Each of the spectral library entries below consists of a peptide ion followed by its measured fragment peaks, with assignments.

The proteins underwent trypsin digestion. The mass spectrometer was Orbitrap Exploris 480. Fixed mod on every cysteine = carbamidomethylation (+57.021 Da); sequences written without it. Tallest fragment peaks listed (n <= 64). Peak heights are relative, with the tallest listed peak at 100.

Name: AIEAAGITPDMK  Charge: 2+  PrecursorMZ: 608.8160
110.071 30
120.081 18
129.102 39 y1-H2O
130.086 10 y1-NH3
133.043 12
136.076 55
143.118 10
147.113 22 y1
157.133 96 a2
171.113 7
173.092 8
173.128 66
175.119 21
183.077 13
183.149 15
185.129 49 b2
201.087 8
201.123 19
211.144 8
213.087 10
215.139 10
216.098 9
243.134 8
267.117 11
278.153 31 y2
314.171 26 b3
383.215 8
385.209 12 b4
399.198 17
490.233 100 y4
496.301 8
573.271 7 y5-H2O
591.280 57 y5
598.265 8
625.341 15
690.356 21
704.366 8 y6
715.381 26
746.381 8
754.378 38
761.386 64 y7
770.453 10
786.436 11
791.406 19
830.405 26
832.422 53 y8
855.400 14
865.415 17
882.445 19
893.449 15
903.459 45 y9
931.455 55
951.435 44
1015.424 11
1016.484 12
1032.503 42 y10
1044.537 28
1079.526 11
1100.529 9
1102.527 32
1115.578 39
1215.598 10
1394.785 9
1636.915 17
How sure: very strong, 99%